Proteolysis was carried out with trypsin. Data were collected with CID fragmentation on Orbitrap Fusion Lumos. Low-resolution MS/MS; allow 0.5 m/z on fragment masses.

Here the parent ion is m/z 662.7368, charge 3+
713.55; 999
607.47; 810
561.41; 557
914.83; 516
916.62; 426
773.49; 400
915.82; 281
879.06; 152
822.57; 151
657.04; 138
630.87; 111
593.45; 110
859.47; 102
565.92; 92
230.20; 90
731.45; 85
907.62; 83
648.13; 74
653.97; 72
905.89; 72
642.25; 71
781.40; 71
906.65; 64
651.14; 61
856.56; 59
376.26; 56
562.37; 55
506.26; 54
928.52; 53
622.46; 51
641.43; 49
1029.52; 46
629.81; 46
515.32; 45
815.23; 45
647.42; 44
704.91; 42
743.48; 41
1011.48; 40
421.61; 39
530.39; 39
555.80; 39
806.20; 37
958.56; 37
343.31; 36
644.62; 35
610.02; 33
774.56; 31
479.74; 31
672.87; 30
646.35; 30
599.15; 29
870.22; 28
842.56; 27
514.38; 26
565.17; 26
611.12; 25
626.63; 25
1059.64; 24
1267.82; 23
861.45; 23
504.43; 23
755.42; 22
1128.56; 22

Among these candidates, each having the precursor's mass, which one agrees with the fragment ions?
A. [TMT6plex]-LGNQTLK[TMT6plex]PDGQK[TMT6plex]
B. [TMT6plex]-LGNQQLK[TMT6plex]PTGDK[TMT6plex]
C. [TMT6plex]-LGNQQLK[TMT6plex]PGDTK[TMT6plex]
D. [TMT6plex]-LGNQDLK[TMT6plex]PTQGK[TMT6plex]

A
Match counts for b and y ions: 16 for A, 7 for B, 8 for C and 10 for D.

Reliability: 99%
What each peak is: 343.31 b1; 376.26 y1; 504.43 y2; 514.38 b3; 561.41 y3; 562.37 y3 isotope; 565.92 y6 2+; 607.47 b7 2+; 622.46 y7 2+; 657.04 precursor-H2O 3+; 672.87 y8 2+; 713.55 b9 2+; 743.48 b5; 755.42 y5-H2O; 773.49 y5; 774.56 y5 isotope; 806.20 b11 2+; 822.57 y11 2+; 856.56 b6